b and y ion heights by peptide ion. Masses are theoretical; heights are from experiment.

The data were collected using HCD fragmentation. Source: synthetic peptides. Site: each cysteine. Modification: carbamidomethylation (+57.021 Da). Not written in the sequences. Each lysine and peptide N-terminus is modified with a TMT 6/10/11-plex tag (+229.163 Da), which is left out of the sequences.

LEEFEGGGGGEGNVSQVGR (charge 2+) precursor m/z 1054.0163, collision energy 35
mz[175.12] = 266 "y1"
mz[232.14] = 166 "y2"
mz[331.21] = 133 "y3"
mz[343.25] = 599 "b1"
mz[459.27] = 133 "y4"
mz[472.30] = 733 "b2"
mz[546.30] = 266 "y5"
mz[601.34] = 866 "b3"
mz[645.37] = 133 "y6"
mz[748.41] = 433 "b4"
mz[759.41] = 67 "y7"
mz[816.43] = 599 "y8"
mz[877.45] = 633 "b5"
mz[934.47] = 266 "b6"
mz[945.47] = 67 "y9"
mz[991.49] = 233 "b7"
mz[1002.50] = 100 "y10"
mz[1048.51] = 200 "b8"
mz[1059.52] = 166 "y11"
mz[1105.54] = 200 "b9"
mz[1116.54] = 200 "y12"
mz[1162.56] = 166 "b10"
mz[1173.56] = 300 "y13"
mz[1230.58] = 999 "y14"
mz[1291.60] = 266 "b11"
mz[1348.62] = 100 "b12"
mz[1359.62] = 433 "y15"
mz[1462.66] = 300 "b13"
mz[1506.69] = 500 "y16"
mz[1561.73] = 100 "b14"
mz[1635.74] = 366 "y17"
mz[1648.77] = 67 "b15"
mz[1764.78] = 366 "y18"
mz[1776.82] = 33 "b16"
mz[1932.91] = 166 "b18"

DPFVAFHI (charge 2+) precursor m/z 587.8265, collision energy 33
mz[269.16] = 859 "y2"
mz[345.20] = 440 "b1"
mz[416.23] = 130 "y3"
mz[442.25] = 30 "b2"
mz[487.27] = 60 "y4"
mz[522.28] = 210 "b7(2+)"
mz[589.32] = 230 "b3"
mz[688.39] = 410 "b4"
mz[759.42] = 999 "b5"
mz[830.46] = 60 "y7"
mz[906.49] = 949 "b6"

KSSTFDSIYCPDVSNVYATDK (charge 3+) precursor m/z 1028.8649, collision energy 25
mz[376.28] = 166 "y1"
mz[491.30] = 55 "y2"
mz[562.82] = 278 "b6(2+)"
mz[592.35] = 166 "y3"
mz[606.34] = 111 "b7(2+)"
mz[662.88] = 389 "b8(2+)"
mz[663.39] = 500 "y4"
mz[719.37] = 278 "y11(2+)"
mz[744.41] = 444 "b9(2+)"
mz[799.39] = 222 "y12(2+)"
mz[824.43] = 999 "b10(2+)"
mz[826.45] = 666 "y5"
mz[925.52] = 111 "y6"
mz[930.47] = 333 "b12(2+)"
mz[980.00] = 389 "b13(2+)"
mz[980.98] = 166 "y15(2+)"
mz[1023.52] = 666 "b14(2+)"
mz[1039.56] = 166 "y7"
mz[1080.54] = 222 "b15(2+)"
mz[1124.64] = 55 "b6"
mz[1126.59] = 389 "y8"
mz[1130.07] = 500 "b16(2+)"
mz[1211.60] = 166 "b17(2+)"
mz[1225.66] = 111 "y9"
mz[1247.12] = 55 "b18(2+)"
mz[1324.75] = 166 "b8"
mz[1437.74] = 444 "y11"
mz[1487.81] = 111 "b9"
mz[1597.77] = 55 "y12"
mz[1647.85] = 55 "b10"

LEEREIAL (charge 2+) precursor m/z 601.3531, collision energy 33
mz[132.10] = 204 "y1"
mz[203.14] = 454 "y2"
mz[343.25] = 386 "b1"
mz[365.71] = 45 "y6(2+)"
mz[379.22] = 454 "b4(2+)"
mz[443.75] = 840 "b5(2+)"
mz[472.30] = 818 "b2"
mz[500.29] = 568 "b6(2+)"
mz[535.81] = 999 "b7(2+)"
mz[730.41] = 659 "y6"
mz[757.44] = 68 "b4"
mz[859.45] = 295 "y7"

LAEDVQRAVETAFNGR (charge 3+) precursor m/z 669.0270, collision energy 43
mz[175.12] = 390 "y1"
mz[232.14] = 140 "y2"
mz[343.25] = 280 "b1"
mz[346.18] = 80 "y3"
mz[414.29] = 160 "b2"
mz[493.25] = 100 "y4"
mz[521.30] = 90 "b7(2+)"
mz[543.33] = 220 "b3"
mz[564.29] = 110 "y5"
mz[606.35] = 40 "b9(2+)"
mz[658.36] = 999 "b4"
mz[665.34] = 280 "y6"
mz[670.87] = 130 "b10(2+)"
mz[674.36] = 330 "y12(2+)"
mz[721.40] = 130 "b11(2+)"
mz[731.87] = 40 "y13(2+)"
mz[756.91] = 80 "b12(2+)"
mz[757.43] = 390 "b5"
mz[794.38] = 200 "y7"
mz[796.39] = 40 "y14(2+)"
mz[831.91] = 80 "y15(2+)"
mz[885.49] = 90 "b6"
mz[893.45] = 140 "y8"
mz[964.48] = 220 "y9"

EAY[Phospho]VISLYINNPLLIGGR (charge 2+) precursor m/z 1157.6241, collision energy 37
mz[175.12] = 280 "y1"
mz[232.14] = 70 "y2"
mz[289.16] = 549 "y3"
mz[359.21] = 999 "b1"
mz[402.25] = 529 "y4"
mz[430.25] = 739 "b2"
mz[515.33] = 280 "y5"
mz[628.41] = 70 "y6"
mz[673.28] = 999 "b3"
mz[725.47] = 609 "y7"
mz[772.35] = 799 "b4"
mz[839.51] = 220 "y8"
mz[885.43] = 529 "b5"
mz[953.55] = 340 "y9"
mz[972.46] = 150 "b6"
mz[1066.64] = 340 "y10"
mz[1085.55] = 180 "b7"
mz[1229.70] = 549 "y11"
mz[1248.61] = 210 "b8"
mz[1342.78] = 230 "y12"
mz[1361.70] = 100 "b9"
mz[1429.82] = 619 "y13"
mz[1475.74] = 40 "b10"
mz[1542.90] = 380 "y14"
mz[1589.78] = 80 "b11"
mz[1641.97] = 200 "y15"
mz[1885.00] = 70 "y16"
mz[1956.04] = 80 "y17"

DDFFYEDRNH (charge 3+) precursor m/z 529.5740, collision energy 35
mz[156.08] = 999 "y1"
mz[213.61] = 50 "y3(2+)"
mz[270.12] = 30 "y2"
mz[271.13] = 50 "y4(2+)"
mz[335.65] = 30 "y5(2+)"
mz[345.20] = 160 "b1"
mz[417.18] = 70 "y6(2+)"
mz[426.22] = 60 "y3"
mz[460.22] = 559 "b2"
mz[490.71] = 10 "y7(2+)"
mz[541.25] = 110 "y4"
mz[564.25] = 10 "y8(2+)"
mz[607.29] = 370 "b3"
mz[659.30] = 30 "b8(2+)"
mz[670.29] = 150 "y5"
mz[754.36] = 130 "b4"
mz[833.35] = 110 "y6"
mz[917.42] = 10 "b5"
mz[980.42] = 10 "y7"

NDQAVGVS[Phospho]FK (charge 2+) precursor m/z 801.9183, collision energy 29
mz[344.21] = 130 "b1"
mz[376.28] = 659 "y1"
mz[459.24] = 999 "b2"
mz[523.34] = 430 "y2"
mz[587.30] = 430 "b3"
mz[658.34] = 539 "b4"
mz[757.40] = 679 "b5"
mz[814.43] = 270 "b6"
mz[913.49] = 160 "b7"

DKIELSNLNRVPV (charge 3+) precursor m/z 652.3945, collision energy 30
mz[215.14] = 999 "y2"
mz[345.20] = 180 "b1"
mz[351.73] = 140 "b2(2+)"
mz[408.27] = 210 "b3(2+)"
mz[472.79] = 749 "b4(2+)"
mz[529.34] = 280 "b5(2+)"
mz[572.85] = 180 "b6(2+)"
mz[629.87] = 260 "b7(2+)"
mz[686.42] = 240 "b8(2+)"
mz[743.44] = 110 "b9(2+)"
mz[805.99] = 270 "y12(2+)"
mz[811.48] = 90 "y7"
mz[821.49] = 90 "b10(2+)"
mz[871.02] = 280 "b11(2+)"
mz[898.51] = 190 "y8"
mz[1011.59] = 110 "y9"

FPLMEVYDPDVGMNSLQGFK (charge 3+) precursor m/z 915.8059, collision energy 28
mz[376.28] = 380 "y1"
mz[377.24] = 140 "b1"
mz[523.34] = 130 "y2"
mz[580.37] = 999 "y3"
mz[587.38] = 140 "b3"
mz[655.36] = 80 "y10(2+)"
mz[708.42] = 659 "y4"
mz[718.42] = 130 "b4"
mz[761.40] = 390 "y12(2+)"
mz[821.51] = 180 "y5"
mz[847.46] = 380 "b5"
mz[908.54] = 160 "y6"
mz[946.53] = 380 "b6"
mz[1022.58] = 260 "y7"
mz[1109.59] = 370 "b7"
mz[1210.65] = 390 "y9"
mz[1224.62] = 889 "b8"
mz[1424.74] = 70 "y11"
mz[1436.70] = 120 "b10"
mz[1521.79] = 90 "y12"
mz[1535.77] = 170 "b11"

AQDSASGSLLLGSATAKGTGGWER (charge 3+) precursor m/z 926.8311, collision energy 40
mz[175.12] = 739 "y1"
mz[301.21] = 460 "b1"
mz[304.16] = 50 "y2"
mz[429.27] = 180 "b2"
mz[544.29] = 999 "b3"
mz[547.26] = 50 "y4"
mz[560.31] = 70 "y8(2+)"
mz[595.83] = 60 "y9(2+)"
mz[604.28] = 150 "y5"
mz[631.32] = 310 "b4"
mz[646.35] = 100 "y10(2+)"
mz[702.36] = 539 "b5"
mz[705.33] = 100 "y6"
mz[725.39] = 50 "y12(2+)"
mz[753.90] = 140 "y13(2+)"
mz[762.35] = 340 "y7"
mz[789.39] = 230 "b6"
mz[810.44] = 100 "y14(2+)"
mz[846.42] = 310 "b7"
mz[866.98] = 90 "y15(2+)"
mz[933.45] = 929 "b8"
mz[1046.53] = 589 "b9"
mz[1074.58] = 60 "y20(2+)"
mz[1119.61] = 130 "y8"
mz[1159.62] = 280 "b10"
mz[1190.65] = 130 "y9"
mz[1272.70] = 110 "b11"
mz[1291.70] = 170 "y10"
mz[1302.69] = 90 "b23(2+)"
mz[1362.73] = 70 "y11"
mz[1449.76] = 100 "y12"
mz[1506.79] = 320 "y13"
mz[1619.87] = 160 "y14"